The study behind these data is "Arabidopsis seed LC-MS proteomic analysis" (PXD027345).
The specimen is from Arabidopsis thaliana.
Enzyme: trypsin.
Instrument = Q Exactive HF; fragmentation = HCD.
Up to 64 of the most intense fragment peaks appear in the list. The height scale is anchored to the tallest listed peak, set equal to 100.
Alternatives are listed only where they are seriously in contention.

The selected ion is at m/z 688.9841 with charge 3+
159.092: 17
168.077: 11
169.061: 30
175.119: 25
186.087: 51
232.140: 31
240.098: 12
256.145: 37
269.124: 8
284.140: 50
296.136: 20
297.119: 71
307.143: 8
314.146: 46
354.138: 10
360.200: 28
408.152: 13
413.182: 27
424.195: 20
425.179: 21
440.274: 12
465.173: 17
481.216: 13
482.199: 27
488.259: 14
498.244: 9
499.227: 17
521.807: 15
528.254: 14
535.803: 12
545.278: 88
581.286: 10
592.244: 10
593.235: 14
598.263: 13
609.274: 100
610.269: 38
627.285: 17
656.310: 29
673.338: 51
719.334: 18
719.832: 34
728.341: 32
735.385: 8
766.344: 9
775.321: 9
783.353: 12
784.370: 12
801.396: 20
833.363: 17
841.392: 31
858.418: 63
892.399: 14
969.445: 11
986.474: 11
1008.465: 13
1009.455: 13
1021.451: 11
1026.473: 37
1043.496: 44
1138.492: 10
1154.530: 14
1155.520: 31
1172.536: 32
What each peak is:
m/z 175.119: y1+
m/z 232.140: y2+
m/z 360.200: y3+
m/z 488.259: y4+
m/z 545.278: y5+
m/z 673.338: y6+
m/z 801.396: y7+
m/z 858.418: y8+
m/z 986.474: y9+
m/z 1043.496: y10+
m/z 1172.536: y11+
m/z 728.341: y13++
m/z 169.061: b2+
m/z 297.119: b3+
m/z 425.179: b4+
m/z 482.199: b5+
m/z 528.254: y5-NH3+
m/z 656.310: y6-NH3+
m/z 784.370: y7-NH3+
m/z 841.392: y8-NH3+
m/z 969.445: y9-NH3+
m/z 1026.473: y10-NH3+
m/z 1154.530: y11-H2O+
m/z 1155.520: y11-NH3+
m/z 719.334: y13-H2O++
m/z 719.832: y13-NH3++
m/z 408.152: b4-NH3+
m/z 465.173: b5-NH3+
m/z 592.244: b6-H2O+
m/z 593.235: b6-NH3+
m/z 269.124: a3+
m/z 186.087: internal GQ
m/z 256.145: internal PW-CO
m/z 284.140: internal PW
m/z 314.146: internal GQQ
m/z 413.182: internal PWE
m/z 598.263: internal PWEGQ
m/z 159.092: W immonium
First choice: [Gln->pyro-Glu]-QGQQGQPWEGQGQQGQQGR (prob. 99%)
Mods: cyclisation to pyroglutamate on the N-terminus; Formula: C84H125N31O31; Theoretical neutral mass: 2063.9158 Da; Matched intensity: 72%; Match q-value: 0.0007; Neutral mass: 2063.930 Da; Residues whose order the peaks leave open: Q1-G2, P7-W8